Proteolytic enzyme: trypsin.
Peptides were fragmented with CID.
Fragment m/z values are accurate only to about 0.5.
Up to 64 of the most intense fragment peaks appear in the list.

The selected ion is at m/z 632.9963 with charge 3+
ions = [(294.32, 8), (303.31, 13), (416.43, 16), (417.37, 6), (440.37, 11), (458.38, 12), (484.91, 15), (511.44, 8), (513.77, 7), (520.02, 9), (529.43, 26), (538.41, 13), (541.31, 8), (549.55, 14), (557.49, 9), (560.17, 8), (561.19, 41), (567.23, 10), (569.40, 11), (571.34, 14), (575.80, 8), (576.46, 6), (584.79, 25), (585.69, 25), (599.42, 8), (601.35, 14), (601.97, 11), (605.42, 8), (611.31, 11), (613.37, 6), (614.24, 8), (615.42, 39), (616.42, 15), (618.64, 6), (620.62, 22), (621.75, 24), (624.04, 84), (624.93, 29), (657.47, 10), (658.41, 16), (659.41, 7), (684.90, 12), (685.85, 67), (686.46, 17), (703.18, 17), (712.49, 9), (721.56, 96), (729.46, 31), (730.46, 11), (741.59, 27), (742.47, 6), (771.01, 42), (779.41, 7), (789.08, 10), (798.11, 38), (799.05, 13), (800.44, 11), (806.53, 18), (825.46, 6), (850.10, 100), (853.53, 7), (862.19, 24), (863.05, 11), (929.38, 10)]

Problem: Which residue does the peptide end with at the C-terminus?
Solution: Arginine, written R.

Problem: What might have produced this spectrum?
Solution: KADGGAVADSGPAAAELLQR
Conf.: 99%
Alternatives: none in contention

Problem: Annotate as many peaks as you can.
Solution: {"303.31": "y(2)", "416.43": "y(3)", "417.37": "y(3) isotope", "529.43": "y(4)", "549.55": "b(13)++", "575.80": "b(14)-H2O++", "584.79": "b(14)++", "599.42": "b(7)", "605.42": "y(12)-H2O++", "620.62": "b(15)++", "658.41": "y(5)", "659.41": "y(5) isotope", "684.90": "b(16)++", "712.49": "y(6)-NH3", "729.46": "y(6)", "730.46": "y(6) isotope", "741.59": "b(17)++", "798.11": "b(18)++", "800.44": "y(7)", "862.19": "b(19)++", "929.38": "b(11)"}

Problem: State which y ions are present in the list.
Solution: y2, y3, y4, y5, y6 and y7.

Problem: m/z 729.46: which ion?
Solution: m/z 729.46 represents y(6), namely the last 6 residues (AELLQR), charge 1+.